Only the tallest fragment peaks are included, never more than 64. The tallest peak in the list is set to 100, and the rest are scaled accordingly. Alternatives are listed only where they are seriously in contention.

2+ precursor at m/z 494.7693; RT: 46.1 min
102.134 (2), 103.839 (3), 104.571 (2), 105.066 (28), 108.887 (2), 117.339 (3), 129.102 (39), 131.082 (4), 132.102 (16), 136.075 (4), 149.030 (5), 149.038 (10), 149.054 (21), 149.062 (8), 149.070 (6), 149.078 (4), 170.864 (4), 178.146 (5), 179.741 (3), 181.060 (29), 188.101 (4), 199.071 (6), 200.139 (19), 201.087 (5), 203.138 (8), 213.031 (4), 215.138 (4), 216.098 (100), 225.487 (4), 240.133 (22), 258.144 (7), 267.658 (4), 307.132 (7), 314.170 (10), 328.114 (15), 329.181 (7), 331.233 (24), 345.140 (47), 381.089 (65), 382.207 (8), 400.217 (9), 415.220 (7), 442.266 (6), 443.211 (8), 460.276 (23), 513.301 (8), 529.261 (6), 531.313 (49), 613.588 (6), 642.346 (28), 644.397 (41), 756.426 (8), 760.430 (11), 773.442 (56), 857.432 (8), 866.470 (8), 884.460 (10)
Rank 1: SQEIAEKAL [50%]; alternatively SQELAEKAL [50%]
Neutral mass: 987.524 Da
Interpreted peaks, assuming the first:
132.102	y(1)+
188.101	a(2)+
199.071	b(2)-NH3+
200.139	int(KA)
201.087	int(AE)
203.138	y(2)+
216.098	b(2)+
240.133	int(EK-H2O)
258.144	int(EK)
314.170	int(EIA)
328.114	b(3)-NH3+
329.181	int(AEK)
331.233	y(3)+
345.140	b(3)+
400.217	int(AEKA)
442.266	y(4)-H2O+
443.211	int(EIAE)
460.276	y(4)+
513.301	y(5)-H2O+
529.261	b(5)+
531.313	y(5)+
644.397	y(6)+
773.442	y(7)+
857.432	b(8)+

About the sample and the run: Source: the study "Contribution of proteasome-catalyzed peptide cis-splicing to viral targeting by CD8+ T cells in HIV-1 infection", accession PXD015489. Sampled organism(s): Homo sapiens. Sample conditions: strain: CD4.221 HLA-C*03:03 transfectant; material: B cell line cells; treatment: HIV-1 NL4-3 infection; extract: HLA class I-bound peptides (W6/32 immunoprecipitation). The workflow contained no protease digestion step. Which instrument? Orbitrap Fusion Lumos.